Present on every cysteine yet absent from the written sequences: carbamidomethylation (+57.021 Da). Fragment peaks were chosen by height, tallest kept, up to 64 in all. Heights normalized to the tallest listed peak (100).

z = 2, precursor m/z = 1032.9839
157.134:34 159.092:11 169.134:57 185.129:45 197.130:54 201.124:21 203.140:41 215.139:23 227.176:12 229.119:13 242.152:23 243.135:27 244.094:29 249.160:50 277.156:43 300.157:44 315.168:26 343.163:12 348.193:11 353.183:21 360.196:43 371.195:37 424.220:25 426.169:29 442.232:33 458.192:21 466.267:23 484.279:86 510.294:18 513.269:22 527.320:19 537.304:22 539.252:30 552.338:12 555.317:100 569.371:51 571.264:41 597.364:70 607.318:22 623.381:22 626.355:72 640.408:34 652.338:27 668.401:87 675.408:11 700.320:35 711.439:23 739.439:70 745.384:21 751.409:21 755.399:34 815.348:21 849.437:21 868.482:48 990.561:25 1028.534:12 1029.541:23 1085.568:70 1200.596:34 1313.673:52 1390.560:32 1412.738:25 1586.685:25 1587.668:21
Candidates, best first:
- GADVDLEDQGECTPVYIAL: 90%
PTMs: only the fixed ones
Share of listed intensity explained: 14%
Protein match: Myotrophin (NEMVEDRAFT_v1g242297, A7S233)
Protein positions: 57-75
Precursor neutral mass: 2063.953 Da
Annotation: 203.140 = y2+; 675.408 = y6+; 244.094 = b3+; 343.163 = b4+; 458.192 = b5+; 700.320 = b7+; 815.348 = b8+; 1390.560 = b13+; 1586.685 = b15+; 185.129 = y2-H2O+; 315.168 = a4+

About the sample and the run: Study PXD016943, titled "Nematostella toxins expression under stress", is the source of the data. The biological source of the sample is Nematostella vectensis. The sample: material: whole polyps (3 females pooled); strain: North Carolina population; treatment: control (20 °C, normal conditions). The peptides result from digestion with trypsin. MS2 spectra: HCD, acquired on Q Exactive.